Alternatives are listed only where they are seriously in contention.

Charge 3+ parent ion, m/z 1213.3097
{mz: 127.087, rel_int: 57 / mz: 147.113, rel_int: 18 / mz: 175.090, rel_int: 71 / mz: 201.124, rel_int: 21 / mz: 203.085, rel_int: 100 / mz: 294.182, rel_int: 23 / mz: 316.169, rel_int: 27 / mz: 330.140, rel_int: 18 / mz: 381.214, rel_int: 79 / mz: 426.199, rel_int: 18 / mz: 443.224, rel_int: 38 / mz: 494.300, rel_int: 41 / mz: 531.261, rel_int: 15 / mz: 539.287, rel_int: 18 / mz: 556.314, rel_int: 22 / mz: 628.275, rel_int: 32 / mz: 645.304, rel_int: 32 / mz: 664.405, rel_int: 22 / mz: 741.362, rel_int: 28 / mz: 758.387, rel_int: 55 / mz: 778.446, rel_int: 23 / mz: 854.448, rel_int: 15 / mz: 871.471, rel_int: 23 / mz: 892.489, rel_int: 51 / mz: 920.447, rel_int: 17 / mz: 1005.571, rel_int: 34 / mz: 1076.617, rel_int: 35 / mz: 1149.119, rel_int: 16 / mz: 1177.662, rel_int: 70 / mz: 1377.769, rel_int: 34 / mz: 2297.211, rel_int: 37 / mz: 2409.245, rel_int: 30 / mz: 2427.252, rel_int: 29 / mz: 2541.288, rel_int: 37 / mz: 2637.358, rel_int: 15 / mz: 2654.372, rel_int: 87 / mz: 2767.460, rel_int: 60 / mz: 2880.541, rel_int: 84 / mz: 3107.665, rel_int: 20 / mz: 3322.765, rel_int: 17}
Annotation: 147.11 y1 +K; 294.18 y2 +F; 381.21 y3 +S; 494.30 y4 +I; 664.41 y6 +GL; 778.45 y7 +N; 892.49 y8 +N; 1005.57 y9 +L; 1076.62 y10 +A; 1177.66 y11 +T; 1377.77 y13 +SI; 2297.21 y21; 1149.12 y21^2; 2541.29 y23 +DE; 2654.37 y24 +L; 2767.46 y25 +I; 2880.54 y26 +L; 3107.67 y28 +NI; 3322.77 y31 +SGA; 203.09 b2 +AM; 316.17 b3 +L; 531.26 b6 +SGA; 645.30 b7 +N; 758.39 b8 +I; 871.47 b9 +L; 2409.25 y22-NH3; 2637.36 y24-NH3; 628.28 b7-NH3; 741.36 b8-NH3; 854.45 b9-NH3; 175.09 a2; 201.12 int(LS); 330.14 int(SGAN)
Suggested sequence: AMLSGANILILDEPTNHLDLESITALNNGLISFK
Confidence: 0.99
Not ruled out: none found
Molecular formula: C161H265N41O52S
Theoretical neutral mass: 3636.9073 Da
Bond coverage: 20 of 33
From protein: Uncharacterized ABC transporter ATP-binding protein YkpA (ykpA, O31716)
Taxon: Bacillus subtilis

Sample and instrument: In terms of species, the sample is from Bacillus subtilis subsp. subtilis str. 168. Recorded for this sample: strain: 168. Proteins were proteolysed with trypsin. The experiment used Q Exactive as its mass spectrometer.